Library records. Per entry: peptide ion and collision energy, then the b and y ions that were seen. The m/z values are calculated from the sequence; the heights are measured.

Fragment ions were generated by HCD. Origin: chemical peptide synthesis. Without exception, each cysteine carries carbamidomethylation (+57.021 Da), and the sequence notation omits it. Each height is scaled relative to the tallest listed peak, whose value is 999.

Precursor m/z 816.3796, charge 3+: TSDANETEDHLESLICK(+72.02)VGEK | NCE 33
147.113 273 y1
189.087 637 b2
276.155 126 y2
304.114 701 b3
333.177 999 y3
375.151 152 b4
432.245 607 y4
489.194 67 b5
618.237 48 b6
632.361 374 y5
715.289 43 b13^2
792.392 45 y6
1100.413 70 b10
1151.013 75 b20^2
1342.539 77 b12

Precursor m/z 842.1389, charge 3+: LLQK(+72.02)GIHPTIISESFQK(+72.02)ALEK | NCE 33
147.113 255 y1
227.175 504 b2
276.155 219 y2
355.234 227 b3
389.239 327 y3
460.277 586 y4
480.287 70 b8^2
530.811 160 b9^2
555.350 121 b4
576.301 47 y9^2
587.353 107 b10^2
612.372 64 b5
660.393 413 y5
725.456 47 b6
788.451 370 y6
862.515 263 b7
900.481 84 y15^2
935.520 221 y7
985.533 224 y17^2
1022.552 569 y8
1060.615 235 b9
1085.591 386 y18^2
1149.621 287 y19^2
1151.594 288 y9
1173.699 257 b10
1206.163 109 y20^2
1238.626 999 y10
1286.783 153 b11
1351.710 353 y11
1464.794 87 y12
1502.858 77 b13
1565.842 87 y13
1662.895 439 y14

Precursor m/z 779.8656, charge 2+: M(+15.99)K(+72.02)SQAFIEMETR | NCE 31
175.119 294 y1
276.167 272 y2
348.159 761 b2
391.181 5 b6^2
405.209 108 y3
435.191 282 b3
536.250 670 y4
562.774 22 y9^2
563.249 49 b4
606.290 13 y10^2
634.286 106 b5
665.292 614 y5
706.348 40 y11^2
778.376 336 y6
781.355 45 b6
925.445 716 y7
996.482 610 y8
1023.482 45 b8
1124.541 401 y9
1211.573 999 y10
1411.689 39 y11

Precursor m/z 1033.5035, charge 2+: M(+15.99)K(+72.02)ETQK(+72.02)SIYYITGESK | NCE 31
147.113 47 y1
234.145 328 y2
348.159 999 b2
363.187 53 y3
420.209 401 y4
477.201 490 b3
521.257 728 y5
553.774 44 b8^2
578.249 175 b4
634.341 444 y6
635.305 27 b9^2
706.308 196 b5
795.406 8 y13^2
797.404 425 y7
852.413 50 b13^2
906.424 116 b6
959.986 23 y15^2
960.451 594 b15^2
960.467 594 y8
993.456 153 b7
1073.551 153 y9
1106.540 21 b8
1160.583 590 y10
1269.603 17 b9
1360.699 376 y11
1432.667 115 b10
1488.758 120 y12
1545.750 9 b11
1589.806 355 y13
1718.848 132 y14

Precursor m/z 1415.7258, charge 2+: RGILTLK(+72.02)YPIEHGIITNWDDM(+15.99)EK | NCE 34
147.113 167 y1
423.191 270 y3
538.218 392 y4
854.546 413 b7
889.022 369 b15^2
1017.609 892 b8
1147.121 427 b19^2
1227.746 490 b10
1356.789 999 b11
1777.037 266 b15

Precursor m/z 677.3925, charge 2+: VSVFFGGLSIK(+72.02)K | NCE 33
147.113 106 y1
187.108 342 b2
286.176 160 b3
347.229 710 y2
433.245 62 b4
460.313 168 y3
461.274 31 y8^2
547.345 293 y4
660.429 64 y5
717.451 193 y6
774.472 999 y7
921.540 943 y8
1068.609 671 y9
1167.677 141 y10
1254.709 150 y11